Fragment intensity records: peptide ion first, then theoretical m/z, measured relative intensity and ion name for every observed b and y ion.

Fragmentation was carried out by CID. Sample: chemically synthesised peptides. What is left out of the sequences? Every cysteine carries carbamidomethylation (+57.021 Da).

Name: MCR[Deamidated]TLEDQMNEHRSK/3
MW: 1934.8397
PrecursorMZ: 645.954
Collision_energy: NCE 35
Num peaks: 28
234.14 1 y2
264.16 5 y4^2
292.08 22 b2
328.68 1 y5^2
385.70 1 y6^2
390.25 1 y3
449.16 5 b3
451.22 2 y7^2
515.25 18 y8^2
527.30 3 y4
550.21 2 b4
572.76 8 y9^2
637.28 42 y10^2
640.76 1 b10^2
663.30 1 b5
693.83 22 y11^2
705.28 1 b11^2
744.35 100 y12^2
770.39 1 y6
792.34 5 b6
822.89 69 y13^2
851.86 2 b13^2
895.37 9 b14^2
901.43 2 y7
902.91 28 y14^2
907.36 4 b7
1029.49 2 y8
1144.52 2 y9

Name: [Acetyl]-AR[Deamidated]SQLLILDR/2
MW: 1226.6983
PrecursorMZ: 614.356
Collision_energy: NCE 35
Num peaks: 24
175.12 2 y1
271.14 15 b2
290.15 45 y2
300.16 1 b5^2
356.70 2 b6^2
358.17 7 b3
371.74 2 y6^2
403.23 100 y3
435.77 3 y7^2
469.79 1 b8^2
479.29 8 y8^2
486.23 8 b4
516.31 84 y4
527.30 3 b9^2
557.83 22 y9^2
599.31 42 b5
629.40 30 y5
712.40 68 b6
742.48 22 y6
825.48 87 b7
870.54 7 y7
938.57 47 b8
957.57 36 y8
1053.59 8 b9

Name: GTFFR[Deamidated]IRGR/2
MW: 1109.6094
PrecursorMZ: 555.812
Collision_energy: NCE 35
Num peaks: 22
159.08 1 b2
175.12 19 y1
232.14 48 y2
251.17 3 y4^2
305.65 3 b5^2
306.14 16 b3
329.71 5 y5^2
388.24 45 y3
403.24 25 y6^2
440.25 7 b7^2
453.21 26 b4
468.76 52 b8^2
476.78 50 y7^2
501.33 63 y4
527.30 100 y8^2
610.30 2 b5
658.41 17 y5
723.38 6 b6
805.48 11 y6
879.48 38 b7
936.51 42 b8
952.55 3 y7

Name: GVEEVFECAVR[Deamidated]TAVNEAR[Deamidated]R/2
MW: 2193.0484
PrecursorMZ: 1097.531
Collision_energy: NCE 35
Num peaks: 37
332.20 3 y2
403.24 15 y3
415.18 2 b4
514.25 6 b5
532.28 20 y4
646.33 79 y5
661.32 5 b6
702.85 10 y12^2
745.40 45 y6
774.87 2 b14^2
790.36 16 b7
816.43 55 y7
831.89 1 b15^2
840.91 2 y14^2
890.44 2 y15^2
917.48 100 y8
931.93 1 b17^2
950.39 9 b8
954.97 2 y16^2
1010.48 2 b18^2
1019.49 3 y17^2
1021.43 33 b9
1069.02 2 y18^2
1074.57 62 y9
1120.50 69 b10
1173.63 24 y10
1244.67 12 y11
1277.58 16 b11
1378.63 18 b12
1404.70 20 y12
1449.67 15 b13
1533.74 11 y13
1548.74 40 b14
1662.78 11 b15
1680.81 8 y14
1791.82 11 b16
1862.86 5 b17

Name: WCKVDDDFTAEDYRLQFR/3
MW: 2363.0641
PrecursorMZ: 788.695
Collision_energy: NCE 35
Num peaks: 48
225.63 2 y3^2
282.17 2 y4^2
287.64 3 b4^2
322.19 18 y2
345.16 3 b5^2
347.12 14 b2
360.22 4 y5^2
402.67 5 b6^2
441.75 17 y6^2
450.25 31 y3
460.18 9 b7^2
475.21 6 b3
499.26 5 y7^2
563.33 63 y4
563.79 17 y8^2
574.28 6 b4
584.24 7 b9^2
599.30 12 y9^2
619.76 14 b10^2
649.83 19 y10^2
684.28 20 b11^2
689.31 25 b5
719.43 12 y5
723.36 35 y11^2
741.80 45 b12^2
780.88 100 y12^2
804.33 9 b6
838.39 23 y13^2
882.49 16 y6
895.90 40 y14^2
901.38 6 b14^2
919.36 10 b7
945.44 63 y15^2
957.92 19 b15^2
997.52 98 y7
1009.48 79 y16^2
1021.95 13 b16^2
1066.43 13 b8
1089.50 17 y17^2
1095.48 30 b17^2
1126.56 20 y8
1167.48 18 b9
1197.60 10 y9
1238.51 11 b10
1298.65 8 y10
1367.56 2 b11
1482.58 5 b12
1790.80 2 y14

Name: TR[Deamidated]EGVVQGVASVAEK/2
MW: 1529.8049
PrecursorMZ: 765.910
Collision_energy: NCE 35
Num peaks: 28
259.14 7 b2
276.16 3 y2
347.19 19 y3
380.71 1 y8^2
388.18 11 b3
445.20 2 b4
446.26 10 y4
499.77 4 b10^2
533.29 28 y5
544.27 12 b5
604.33 45 y6
636.84 10 y13^2
643.34 13 b6
703.40 8 y7
715.39 1 y14^2
760.42 24 y8
828.42 2 b8
888.48 71 y9
927.49 17 b9
987.55 100 y10
998.53 13 b10
1085.56 5 b11
1086.62 9 y11
1143.64 39 y12
1184.63 10 b12
1255.66 5 b13
1272.68 63 y13
1384.71 5 b14

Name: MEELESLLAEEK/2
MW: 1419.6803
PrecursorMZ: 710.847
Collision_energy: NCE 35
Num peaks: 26
261.09 35 b2
276.16 16 y2
351.71 1 y6^2
390.13 39 b3
395.22 2 y7^2
405.20 34 y3
459.74 4 y8^2
476.24 90 y4
503.22 29 b4
516.28 2 y9^2
580.81 6 y10^2
589.32 66 y5
632.26 40 b5
645.33 8 y11^2
702.40 78 y6
719.29 4 b6
789.44 94 y7
832.38 22 b7
918.48 100 y8
945.46 51 b8
1016.50 37 b9
1031.56 49 y9
1145.54 20 b10
1160.60 85 y10
1274.58 12 b11
1289.65 7 y11

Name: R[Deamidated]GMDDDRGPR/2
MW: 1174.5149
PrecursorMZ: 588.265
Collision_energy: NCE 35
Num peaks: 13
300.66 2 y5^2
329.19 4 y3
358.18 3 y6^2
461.18 1 b4
481.21 2 y8^2
485.29 18 y4
501.21 2 b9^2
509.72 100 y9^2
576.21 5 b5
600.32 6 y5
691.24 5 b6
715.35 5 y6
1001.41 1 b9